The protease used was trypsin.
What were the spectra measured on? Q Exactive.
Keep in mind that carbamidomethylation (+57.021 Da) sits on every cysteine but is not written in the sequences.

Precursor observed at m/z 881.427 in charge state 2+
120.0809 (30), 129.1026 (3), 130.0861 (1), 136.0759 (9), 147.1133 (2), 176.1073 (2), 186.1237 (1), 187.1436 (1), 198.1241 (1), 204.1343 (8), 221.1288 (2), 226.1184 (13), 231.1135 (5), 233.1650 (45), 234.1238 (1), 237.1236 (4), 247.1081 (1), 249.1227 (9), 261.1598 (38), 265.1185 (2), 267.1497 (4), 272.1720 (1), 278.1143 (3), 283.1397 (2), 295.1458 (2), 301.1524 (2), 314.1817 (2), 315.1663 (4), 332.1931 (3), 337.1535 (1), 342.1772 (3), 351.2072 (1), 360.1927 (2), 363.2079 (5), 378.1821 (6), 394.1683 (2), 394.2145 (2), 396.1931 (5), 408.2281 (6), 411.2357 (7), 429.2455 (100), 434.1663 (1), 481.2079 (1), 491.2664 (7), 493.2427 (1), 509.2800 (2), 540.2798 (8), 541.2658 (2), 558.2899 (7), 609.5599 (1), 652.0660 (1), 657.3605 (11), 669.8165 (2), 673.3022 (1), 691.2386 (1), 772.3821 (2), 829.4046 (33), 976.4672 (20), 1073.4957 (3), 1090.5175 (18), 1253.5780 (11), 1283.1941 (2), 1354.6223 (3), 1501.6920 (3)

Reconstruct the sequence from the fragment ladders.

Given a precursor m/z of 881.427 and a charge of 2+, the neutral mass equals 1760.839 Da.

y ladder, read from the C-terminal end, beginning with water plus a proton (19.018):
y1 147.1133: +128.0955 = K
y2 204.1343: +57.0210 = G
y3 332.1931: +128.0588 = Q
y4 429.2455: +97.0524 = P
y5 558.2899: +129.0444 = E
y6 657.3605: +99.0706 = V
y7 772.3821: +115.0216 = D
y8 829.4046: +57.0225 = G
y9 976.4672: +147.0626 = F
y10 1090.5175: +114.0503 = N
y11 1253.5780: +163.0605 = Y
y12 1354.6223: +101.0443 = T
y13 1501.6920: +147.0697 = F
Step from the last y ion to MH+: 260.15 = perhaps F + L/I (order unknown)

From the N-terminus, the b series, with one proton (1.007) as its origin:
b2 261.1598: +260.1525 = perhaps F + L/I (order unknown)
b3 408.2281: +147.0683 = F
b4 509.2800: +101.0519 = T

That gives [260.1525]FTYNFGDVEPQGK; these steps do not settle the rest.

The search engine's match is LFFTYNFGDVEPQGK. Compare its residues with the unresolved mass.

- LF: calculated 260.152, observed 260.1525
Whole peptide: calculated 1760.841 Da, measured 1760.839.

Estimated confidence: almost certain
Assignments: y1 (147.1133) | y2 (204.1343) | y3 (332.1931) | y4 (429.2455) | y5 (558.2899) | y6 (657.3605) | y7 (772.3821) | y8 (829.4046) | y9 (976.4672) | y10 (1090.5175) | y11 (1253.5780) | y12 (1354.6223) | y13 (1501.6920) | b2 (261.1598) | b3 (408.2281) | b4 (509.2800) | y1-18 (129.1026) | y1-17 (130.0861) | y2-18 (186.1237) | y3-18 (314.1817) | y3-17 (315.1663) | y4-18 (411.2357) | y5-18 (540.2798) | y5-17 (541.2658) | y7-17^2 (378.1821) | y10-17 (1073.4957) | b4-18 (491.2664) | a2 (233.1650) | int. PQ-28 (198.1241) | int. FT-28 (221.1288) | int. PQ (226.1184) | int. FT-18 (231.1135) | int. TY-28 (237.1236) | int. TY-18 (247.1081) | int. FT (249.1227) | int. TY (265.1185) | int. FF-28 (267.1497) | int. YN (278.1143) | int. PQG (283.1397) | int. FF (295.1458) | int. FFT (396.1931) | int. NFGD (434.1663) | Imm-F (120.0809) | Imm-Y (136.0759)